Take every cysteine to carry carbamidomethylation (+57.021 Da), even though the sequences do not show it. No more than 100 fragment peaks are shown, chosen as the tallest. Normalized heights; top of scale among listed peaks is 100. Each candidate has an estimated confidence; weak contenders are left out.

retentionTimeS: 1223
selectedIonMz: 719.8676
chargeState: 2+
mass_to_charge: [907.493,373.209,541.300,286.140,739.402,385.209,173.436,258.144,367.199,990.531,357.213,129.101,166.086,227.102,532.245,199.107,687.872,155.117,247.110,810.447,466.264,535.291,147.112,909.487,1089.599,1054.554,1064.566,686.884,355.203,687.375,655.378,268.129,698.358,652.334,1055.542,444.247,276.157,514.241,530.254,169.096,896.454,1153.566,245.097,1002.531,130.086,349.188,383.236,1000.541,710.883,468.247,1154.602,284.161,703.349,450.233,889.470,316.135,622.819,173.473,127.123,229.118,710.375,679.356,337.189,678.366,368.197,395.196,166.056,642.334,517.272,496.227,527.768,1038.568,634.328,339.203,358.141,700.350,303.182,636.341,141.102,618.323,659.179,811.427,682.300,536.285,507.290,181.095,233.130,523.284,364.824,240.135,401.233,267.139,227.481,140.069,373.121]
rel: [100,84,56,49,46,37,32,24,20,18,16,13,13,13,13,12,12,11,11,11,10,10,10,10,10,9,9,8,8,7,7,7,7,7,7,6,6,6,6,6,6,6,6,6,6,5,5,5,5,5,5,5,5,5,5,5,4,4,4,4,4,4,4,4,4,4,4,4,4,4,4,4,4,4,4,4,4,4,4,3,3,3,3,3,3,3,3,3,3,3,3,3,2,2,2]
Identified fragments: 147.112 -> y1 +K | 276.157 -> y2 +E | 373.209 -> y3 +P | 444.247 -> y4 +A | 541.300 -> y5 +P | 739.402 -> y7 +PT | 907.493 -> y9 +PA | 527.768 -> y10²⁺ +M[Oxidation] | 286.140 -> b2 +K[Formyl]E | 385.209 -> b3 +V | 532.245 -> b4 +M[Oxidation] | 130.086 -> y1-NH3 | 355.203 -> y3-H2O | 523.284 -> y5-H2O | 990.531 -> y10-CH4SO | 1089.599 -> y11-CH4SO | 268.129 -> b2-H2O | 367.199 -> b3-H2O | 468.247 -> b4-CH4SO | 636.341 -> b6-CH4SO | 1002.531 -> b10-CH4SO | 129.101 -> a1 | 258.144 -> a2 | 357.213 -> a3 | 687.872 -> prec-CH4SO²⁺ | 141.102 -> PA-CO internal | 169.096 -> PA internal | 199.107 -> PT internal | 227.102 -> PE internal | 229.118 -> EV internal | 245.097 -> M[Oxidation]P internal | 247.110 -> VM[Oxidation] internal | 316.135 -> M[Oxidation]PA internal | 395.196 -> PAPE internal | 535.291 -> PAPTPA internal
Interpretation: K[Formyl]EVM[Oxidation]PAPTPAPEK
How sure: strong
Modified residues: formylation on K1 and oxidation on M4
Precursor mass error: +2.3 ppm
Explained intensity: 66%
Bond coverage: 9 of 12
From protein: Major outer membrane protein (HMPREF0397_1003, D5RCR8)
Location: 21-33
Observed mass: 1437.721 Da
Residues the ladder does not order: K1-E2, P5-A6, P7-T8

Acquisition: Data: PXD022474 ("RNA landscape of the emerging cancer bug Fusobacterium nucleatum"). Origin (species): Fusobacterium nucleatum subsp. nucleatum ATCC 23726. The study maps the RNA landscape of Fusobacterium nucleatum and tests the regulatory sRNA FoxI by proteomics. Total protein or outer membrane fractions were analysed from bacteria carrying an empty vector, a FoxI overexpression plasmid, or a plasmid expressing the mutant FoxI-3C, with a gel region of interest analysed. Conditions of this sample: strain: ATCC 23726. Digested with trypsin. Tandem mass spectra were obtained on Orbitrap Fusion by means of HCD fragmentation.